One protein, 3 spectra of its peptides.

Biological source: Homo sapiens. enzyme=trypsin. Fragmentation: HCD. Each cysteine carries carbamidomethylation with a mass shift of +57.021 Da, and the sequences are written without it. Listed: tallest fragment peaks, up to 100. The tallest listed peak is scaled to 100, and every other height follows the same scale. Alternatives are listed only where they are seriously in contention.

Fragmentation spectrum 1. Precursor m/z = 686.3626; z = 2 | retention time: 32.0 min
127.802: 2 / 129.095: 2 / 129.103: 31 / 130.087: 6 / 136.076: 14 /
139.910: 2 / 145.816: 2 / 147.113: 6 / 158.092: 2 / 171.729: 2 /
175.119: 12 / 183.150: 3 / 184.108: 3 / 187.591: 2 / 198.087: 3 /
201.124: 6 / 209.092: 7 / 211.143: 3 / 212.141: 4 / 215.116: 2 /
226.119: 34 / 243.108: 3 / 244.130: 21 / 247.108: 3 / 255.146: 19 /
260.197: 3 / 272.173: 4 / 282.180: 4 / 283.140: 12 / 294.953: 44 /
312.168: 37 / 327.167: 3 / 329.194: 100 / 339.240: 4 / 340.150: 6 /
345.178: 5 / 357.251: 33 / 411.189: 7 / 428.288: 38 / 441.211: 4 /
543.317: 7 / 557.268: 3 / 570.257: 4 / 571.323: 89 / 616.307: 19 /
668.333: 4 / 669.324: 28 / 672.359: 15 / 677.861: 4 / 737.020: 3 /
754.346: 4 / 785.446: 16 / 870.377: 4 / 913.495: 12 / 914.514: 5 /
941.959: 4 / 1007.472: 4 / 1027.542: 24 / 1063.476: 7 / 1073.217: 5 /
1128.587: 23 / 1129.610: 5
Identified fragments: y1-H2O (129.103) | y1-NH3 (130.087) | y1 (147.113) | b2-H2O (226.119) | internal NGA (243.108) | b2 (244.130) | y2 (260.197) | internal APL (282.180) | b3-H2O (327.167) | y3-H2O (339.240) | b3 (345.178) | y3 (357.251) | y4 (428.288) | b4-H2O (441.211) | y5 (543.317) | b6-NH3 (570.257) | y6 (672.359) | y7 (785.446) | y9 (913.495) | y10 (1027.542) | y11 (1128.587)
Call: DKTNGALEDAPLK - 99%

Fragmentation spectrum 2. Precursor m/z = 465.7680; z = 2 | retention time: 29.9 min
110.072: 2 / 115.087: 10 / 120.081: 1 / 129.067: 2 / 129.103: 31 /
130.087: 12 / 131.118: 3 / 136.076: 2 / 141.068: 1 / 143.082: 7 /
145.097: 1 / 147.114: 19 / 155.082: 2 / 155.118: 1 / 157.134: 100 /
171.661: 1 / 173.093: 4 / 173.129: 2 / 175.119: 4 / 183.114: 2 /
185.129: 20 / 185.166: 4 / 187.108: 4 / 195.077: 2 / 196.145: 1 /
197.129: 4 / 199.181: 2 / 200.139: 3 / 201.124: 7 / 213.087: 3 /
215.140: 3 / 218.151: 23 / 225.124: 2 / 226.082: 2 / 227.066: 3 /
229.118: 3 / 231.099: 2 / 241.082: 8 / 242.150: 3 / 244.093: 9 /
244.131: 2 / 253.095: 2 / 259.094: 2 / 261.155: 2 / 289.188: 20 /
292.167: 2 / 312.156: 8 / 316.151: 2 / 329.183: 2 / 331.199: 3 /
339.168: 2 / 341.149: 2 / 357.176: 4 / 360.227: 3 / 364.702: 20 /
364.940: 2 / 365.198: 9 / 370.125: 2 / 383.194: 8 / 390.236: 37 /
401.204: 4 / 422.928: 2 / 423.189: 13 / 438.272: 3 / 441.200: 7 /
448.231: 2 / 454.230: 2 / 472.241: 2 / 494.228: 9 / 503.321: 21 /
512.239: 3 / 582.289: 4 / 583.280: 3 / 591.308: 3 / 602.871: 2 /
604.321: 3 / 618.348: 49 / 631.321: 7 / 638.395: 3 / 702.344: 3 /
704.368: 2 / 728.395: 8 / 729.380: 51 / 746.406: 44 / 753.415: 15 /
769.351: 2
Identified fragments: internal AA-CO (115.087) | y1-H2O (129.103) | y1-NH3 (130.087) | internal AA (143.082) | internal TA-CO (145.097) | y1 (147.114) | internal TA-H2O (155.082) | a2 (157.134) | internal TA (173.093) | b2 (185.129) | y4-NH3++ (187.108) | internal IT-H2O (197.129) | y2-H2O (200.139) | y2-NH3 (201.124) | internal IT (215.140) | y2 (218.151) | internal DI (229.118) | internal LQ (242.150) | internal QD (244.093) | internal TAA (244.131) | y3 (289.188) | internal LQD (357.176) | y7-H2O++ (364.702) | y7-NH3++ (365.198) | y4 (390.236) | internal DITA (401.204) | y5 (503.321) | y6 (618.348) | y7-H2O (728.395) | y7-NH3 (729.380) | y7 (746.406)
Call: ALQDITAAK - 99%

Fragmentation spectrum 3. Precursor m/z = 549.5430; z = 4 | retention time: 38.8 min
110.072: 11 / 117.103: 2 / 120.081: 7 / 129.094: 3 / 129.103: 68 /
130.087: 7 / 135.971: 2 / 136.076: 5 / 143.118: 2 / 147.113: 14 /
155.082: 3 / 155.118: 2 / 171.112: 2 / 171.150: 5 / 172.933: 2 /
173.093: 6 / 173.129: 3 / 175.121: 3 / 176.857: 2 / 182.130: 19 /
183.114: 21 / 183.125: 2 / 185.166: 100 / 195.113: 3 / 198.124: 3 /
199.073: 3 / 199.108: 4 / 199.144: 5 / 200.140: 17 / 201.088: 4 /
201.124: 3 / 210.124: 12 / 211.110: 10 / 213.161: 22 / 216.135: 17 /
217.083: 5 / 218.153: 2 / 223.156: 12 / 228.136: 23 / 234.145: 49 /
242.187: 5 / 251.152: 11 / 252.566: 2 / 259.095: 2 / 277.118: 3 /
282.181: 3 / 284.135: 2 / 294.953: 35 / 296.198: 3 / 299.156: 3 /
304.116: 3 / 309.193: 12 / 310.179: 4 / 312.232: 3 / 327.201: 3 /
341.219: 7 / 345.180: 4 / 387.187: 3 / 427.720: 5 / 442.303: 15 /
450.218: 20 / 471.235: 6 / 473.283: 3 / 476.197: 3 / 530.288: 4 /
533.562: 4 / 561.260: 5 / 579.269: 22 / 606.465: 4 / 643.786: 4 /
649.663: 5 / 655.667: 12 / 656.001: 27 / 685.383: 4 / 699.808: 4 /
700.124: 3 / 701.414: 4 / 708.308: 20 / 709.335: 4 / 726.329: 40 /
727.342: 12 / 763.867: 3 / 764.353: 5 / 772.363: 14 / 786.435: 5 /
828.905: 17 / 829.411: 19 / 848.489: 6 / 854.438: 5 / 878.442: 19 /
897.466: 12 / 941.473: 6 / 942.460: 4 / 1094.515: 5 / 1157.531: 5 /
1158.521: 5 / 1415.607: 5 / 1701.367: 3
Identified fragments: immonium F (120.081) | y1-H2O (129.103) | y1-NH3 (130.087) | y1 (147.113) | internal VV-CO (171.150) | y3-H2O++ (173.093) | a2 (185.166) | internal ES-H2O (199.073) | internal VV (199.144) | internal VQ-CO (200.140) | b2 (213.161) | y2-H2O (216.135) | internal ES (217.083) | internal VQ (228.136) | y2 (234.145) | internal LK (242.187) | internal EE (259.095) | internal FE (277.118) | internal SES (304.116) | internal VVL (312.232) | internal VQV (327.201) | b3 (341.219) | y3-H2O (345.180) | internal KEE (387.187) | y7++ (427.720) | y4 (450.218) | y8++ (471.235) | y5-H2O (561.260) | y5 (579.269) | y11++ (643.786) | y12-NH3++ (699.808) | y12++ (708.308) | y6 (726.329) | y13++ (772.363) | y14++ (828.905) | y14++ isotope (829.411) | y7 (854.438) | y15++ (878.442) | y8 (941.473) | y10 (1157.531) | y12 (1415.607)
Call: LVQVVLKEESESKFESESK - 99%

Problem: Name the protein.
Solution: Filensin (BFSP1, Q12934).

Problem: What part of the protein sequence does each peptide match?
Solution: ALQDITAAK (352-360), DKTNGALEDAPLK (380-392), LVQVVLKEESESKFESESK (399-417).

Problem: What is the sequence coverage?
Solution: Coverage 6% (41/665 residues).